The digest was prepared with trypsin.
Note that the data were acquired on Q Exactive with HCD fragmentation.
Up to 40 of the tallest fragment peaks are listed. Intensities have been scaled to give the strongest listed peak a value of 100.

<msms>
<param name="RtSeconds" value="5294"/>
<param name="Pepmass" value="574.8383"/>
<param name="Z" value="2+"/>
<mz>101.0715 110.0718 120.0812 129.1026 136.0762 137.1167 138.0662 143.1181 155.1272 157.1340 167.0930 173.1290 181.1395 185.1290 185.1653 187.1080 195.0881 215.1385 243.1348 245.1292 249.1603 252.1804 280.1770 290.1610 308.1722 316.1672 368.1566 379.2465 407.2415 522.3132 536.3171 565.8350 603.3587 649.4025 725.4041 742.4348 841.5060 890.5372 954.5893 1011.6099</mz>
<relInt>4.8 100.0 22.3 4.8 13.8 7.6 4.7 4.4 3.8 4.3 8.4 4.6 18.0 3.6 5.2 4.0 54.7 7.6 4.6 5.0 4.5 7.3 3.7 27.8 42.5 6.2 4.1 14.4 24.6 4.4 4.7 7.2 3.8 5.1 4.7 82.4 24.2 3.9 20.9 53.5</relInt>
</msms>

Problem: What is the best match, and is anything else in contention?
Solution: HGLVPFAFVR[Label:13C(6)]
Estimated confidence: near certain
Not ruled out: none found

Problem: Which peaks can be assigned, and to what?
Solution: H immonium = 110.07, F immonium = 120.08, a2 = 167.09, y1 = 181.14, b2 = 195.09, internal-PF = 245.13, a3 = 280.18, b3-H2O = 290.16, b3 = 308.17, internal-PFA = 316.17, a4 = 379.25, b4 = 407.24, precursor-H2O²⁺ = 565.84, y6-NH3 = 725.40, y6 = 742.43, y7 = 841.51, y8 = 954.59, y9 = 1011.61

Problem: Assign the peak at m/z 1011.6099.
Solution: m/z 1011.6099 corresponds to y9, i.e. the last 9 residues (GLVPFAFVR), charge 1+.

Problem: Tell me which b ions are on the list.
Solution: b2, b3 and b4.

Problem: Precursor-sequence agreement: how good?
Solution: Error in ppm: +2.0 (calculated m/z 574.8372).

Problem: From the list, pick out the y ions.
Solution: y1, y6, y7, y8 and y9.